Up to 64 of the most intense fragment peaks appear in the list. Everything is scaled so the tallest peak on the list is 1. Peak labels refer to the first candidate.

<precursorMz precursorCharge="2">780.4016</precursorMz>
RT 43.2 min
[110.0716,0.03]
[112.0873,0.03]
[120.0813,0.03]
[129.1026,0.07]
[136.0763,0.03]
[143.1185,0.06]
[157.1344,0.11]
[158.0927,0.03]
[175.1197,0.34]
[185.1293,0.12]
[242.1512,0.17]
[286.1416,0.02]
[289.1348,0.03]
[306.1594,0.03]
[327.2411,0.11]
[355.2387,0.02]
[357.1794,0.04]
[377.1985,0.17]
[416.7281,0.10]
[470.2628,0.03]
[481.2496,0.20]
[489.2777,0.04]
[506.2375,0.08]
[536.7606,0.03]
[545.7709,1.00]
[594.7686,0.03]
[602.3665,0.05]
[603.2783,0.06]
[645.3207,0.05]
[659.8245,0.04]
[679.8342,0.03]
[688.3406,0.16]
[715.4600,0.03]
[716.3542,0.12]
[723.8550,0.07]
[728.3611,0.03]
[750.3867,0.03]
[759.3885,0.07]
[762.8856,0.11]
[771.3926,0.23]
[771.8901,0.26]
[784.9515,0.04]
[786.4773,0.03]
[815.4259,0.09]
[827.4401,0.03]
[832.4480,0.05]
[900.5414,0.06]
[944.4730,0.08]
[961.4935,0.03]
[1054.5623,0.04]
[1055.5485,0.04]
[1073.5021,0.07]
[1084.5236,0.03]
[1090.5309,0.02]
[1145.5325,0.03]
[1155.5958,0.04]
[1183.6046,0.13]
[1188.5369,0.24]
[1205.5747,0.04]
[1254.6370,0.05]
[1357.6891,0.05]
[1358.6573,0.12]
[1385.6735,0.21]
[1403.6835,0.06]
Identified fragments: [(175.12, "y1 +R"), (306.16, "y2 +M"), (377.20, "y3 +A"), (506.24, "y4 +E"), (832.45, "y7 +VAR"), (416.73, "y7(2+)"), (961.49, "y8 +E"), (481.25, "y8(2+)"), (1090.53, "y9 +E"), (545.77, "y9(2+)"), (1205.57, "y10 +D"), (603.28, "y10(2+)"), (659.82, "y11(2+) +I"), (688.34, "y12(2+) +G"), (723.86, "y13(2+) +A"), (185.13, "b2 +LA"), (242.15, "b3 +G"), (355.24, "b4 +I"), (470.26, "b5 +D"), (1054.56, "b10"), (1183.60, "b11 +E"), (1254.64, "b12 +A"), (1385.67, "b13 +M"), (158.09, "y1-NH3"), (289.13, "y2-NH3"), (645.32, "y5-NH3"), (716.35, "y6-NH3"), (815.43, "y7-NH3"), (944.47, "y8-NH3"), (1073.50, "y9-NH3"), (536.76, "y9-H2O(2+)"), (1188.54, "y10-NH3"), (594.77, "y10-NH3(2+)"), (1358.66, "y12-NH3"), (679.83, "y12-NH3(2+)"), (157.13, "a2"), (327.24, "a4"), (1357.69, "a13"), (771.39, "precursor-H2O(2+)"), (771.89, "precursor-NH3(2+)"), (286.14, "internal-GID"), (357.18, "internal-AGID"), (112.09, "immonium R-NH3")]
Proposed peptide: LAGIDEEVAREAMR
Posterior probability: 99%
Elemental formula: C64H110N20O23S
Calculated mass: 1558.7773 Da
Precursor error: +7.2 ppm
Share of listed intensity explained: 84%
Bond coverage: 11 of 13
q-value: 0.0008
Measured neutral mass: 1558.789 Da
Peptide ends: one end was not made by the enzyme

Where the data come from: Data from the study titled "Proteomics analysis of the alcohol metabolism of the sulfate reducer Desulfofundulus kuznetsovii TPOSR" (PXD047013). Sample from Desulfofundulus sp. TPOSR. Recorded for this sample: strain: TPOSR (DSM 110707); genome: GCF_011393055.1; material: cells; treatment: lactate (20 mM) as electron donor; time: mid-exponential phase. Protease: trypsin. The instrument in this experiment was Orbitrap Exploris 480; ions were fragmented by HCD.